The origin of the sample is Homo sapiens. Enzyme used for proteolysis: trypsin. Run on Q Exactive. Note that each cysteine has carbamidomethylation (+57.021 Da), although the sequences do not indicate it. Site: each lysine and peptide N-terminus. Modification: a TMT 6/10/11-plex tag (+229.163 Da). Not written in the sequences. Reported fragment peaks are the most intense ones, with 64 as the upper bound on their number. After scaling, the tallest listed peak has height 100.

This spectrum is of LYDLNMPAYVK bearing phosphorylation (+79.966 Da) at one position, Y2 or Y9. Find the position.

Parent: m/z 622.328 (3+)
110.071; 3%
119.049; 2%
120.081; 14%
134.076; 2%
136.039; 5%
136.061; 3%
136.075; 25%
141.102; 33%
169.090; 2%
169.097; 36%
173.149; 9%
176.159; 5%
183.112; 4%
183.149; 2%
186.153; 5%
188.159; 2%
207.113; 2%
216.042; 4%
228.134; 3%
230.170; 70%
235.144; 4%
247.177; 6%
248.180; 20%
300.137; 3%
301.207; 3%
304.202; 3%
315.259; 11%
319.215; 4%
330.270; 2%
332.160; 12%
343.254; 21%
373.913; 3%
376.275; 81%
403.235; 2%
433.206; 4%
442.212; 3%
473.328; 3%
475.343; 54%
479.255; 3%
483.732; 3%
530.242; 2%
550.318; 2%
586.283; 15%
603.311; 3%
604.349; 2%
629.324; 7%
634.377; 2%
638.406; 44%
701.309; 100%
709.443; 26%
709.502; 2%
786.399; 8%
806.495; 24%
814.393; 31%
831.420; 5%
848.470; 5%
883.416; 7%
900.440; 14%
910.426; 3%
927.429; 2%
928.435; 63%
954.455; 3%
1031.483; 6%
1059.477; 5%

Result: site Y2, LY(ph)DLNMPAYVK. Localization to Y2 is in line with y3 at 638.406, b3 at 701.309 and b5 at 928.435; localization to Y9 is not.

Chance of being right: 99%
Peaks accounted for: 136.075 [Imm-Y] | 141.102 [int. PA-28] | 169.097 [int. PA] | 216.042 [Imm-Y(ph)] | 228.134 [int. LN] | 230.170 [cleaved tag] | 300.137 [int. MPA] | 315.259 [a1] | 332.160 [int. PAY] | 343.254 [b1] | 376.275 [y1] | 475.343 [y2] | 586.283 [b2] | 638.406 [y3] | 701.309 [b3] | 709.443 [y4] | 786.399 [a4] | 806.495 [y5] | 814.393 [b4] | 900.440 [a5] | 910.426 [b5-18] | 928.435 [b5] | 1031.483 [a6] | 1059.477 [b6]